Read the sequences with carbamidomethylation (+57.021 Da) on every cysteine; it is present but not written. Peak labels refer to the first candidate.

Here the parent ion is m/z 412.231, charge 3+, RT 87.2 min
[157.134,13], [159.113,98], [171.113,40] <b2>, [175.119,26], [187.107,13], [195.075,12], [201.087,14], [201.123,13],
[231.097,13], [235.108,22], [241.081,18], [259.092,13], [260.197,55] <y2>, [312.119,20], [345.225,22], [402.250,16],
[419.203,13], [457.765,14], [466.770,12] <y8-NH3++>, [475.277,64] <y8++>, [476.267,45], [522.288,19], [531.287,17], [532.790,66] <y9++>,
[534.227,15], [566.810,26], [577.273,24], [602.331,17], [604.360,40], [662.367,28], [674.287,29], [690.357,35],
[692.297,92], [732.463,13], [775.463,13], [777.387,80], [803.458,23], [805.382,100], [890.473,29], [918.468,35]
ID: GLDFRDASILK
Reliability: very likely
Close rivals: none
Mods: none
Elemental formula: C55H91N15O17
Bond coverage: 3 of 10
Organism: Ruegeria pomeroyi
Measured neutral mass: 1233.671 Da
Order not fixed by the main ion series: G1-L2, F4-I9, L10-K11

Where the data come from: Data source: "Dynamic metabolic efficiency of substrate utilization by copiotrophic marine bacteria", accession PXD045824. Organisms in this study: Alteromonas macleodii and Ruegeria pomeroyi DSS-3. The sample: strain: DSS-3; material: cells; medium: glucose + acetate. The digesting enzyme was trypsin. What were the spectra measured on? Orbitrap Fusion.